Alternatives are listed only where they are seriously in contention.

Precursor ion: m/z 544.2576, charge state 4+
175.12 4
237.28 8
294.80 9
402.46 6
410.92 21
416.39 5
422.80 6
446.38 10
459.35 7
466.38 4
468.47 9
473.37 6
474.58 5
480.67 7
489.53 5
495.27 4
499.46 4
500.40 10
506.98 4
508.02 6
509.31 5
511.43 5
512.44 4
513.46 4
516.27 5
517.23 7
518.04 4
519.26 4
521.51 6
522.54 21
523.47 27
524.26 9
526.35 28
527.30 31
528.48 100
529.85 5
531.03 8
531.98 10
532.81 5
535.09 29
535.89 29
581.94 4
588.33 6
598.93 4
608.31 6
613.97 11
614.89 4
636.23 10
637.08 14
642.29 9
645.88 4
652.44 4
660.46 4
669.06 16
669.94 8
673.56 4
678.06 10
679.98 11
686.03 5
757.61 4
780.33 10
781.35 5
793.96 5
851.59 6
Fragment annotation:
| m/z | ion |
|---|---|
| 175.12 | y1 |
| 416.39 | y3 |
| 473.37 | y4 |
| 237.28 | y4^2 |
| 588.33 | y5 |
| 294.80 | y5^2 |
| 613.97 | y11^2 |
| 678.06 | y12^2 |
| 679.98 | y18^3 |
| 608.31 | b5 |
| 410.92 | b7^2 |
| 598.93 | b10^2 |
| 686.03 | b12^2 |
| 793.96 | b14^2 |
| 851.59 | b15^2 |
| 669.06 | y12-18^2 |
| 446.38 | y8^2 or y12-18^3 |
| 642.29 | b11^2 or y17^3 |
Candidate peptides:
- HLKDNPDQM[Oxidation]TSSSEDGIKR - confident
Mods: oxidation on M9
Calculated monoisotopic mass: 2173.0070 Da
Precursor mass error: -2.6 ppm
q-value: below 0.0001
Precursor neutral mass: 2173.001 Da
Order taken from the database: L2-N5, P6-D7, M9-T10, S13-E14, I17-K18

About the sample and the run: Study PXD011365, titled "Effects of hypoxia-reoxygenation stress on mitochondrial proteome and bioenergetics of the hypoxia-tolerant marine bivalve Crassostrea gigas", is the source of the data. Sample source (organism): Magallana gigas. Sample details: material: gill mitochondria; extract: phosphoprotein-enriched mitochondrial proteins. Protein digestion was performed with trypsin. Low-resolution MS/MS; allow 0.5 m/z on fragment masses.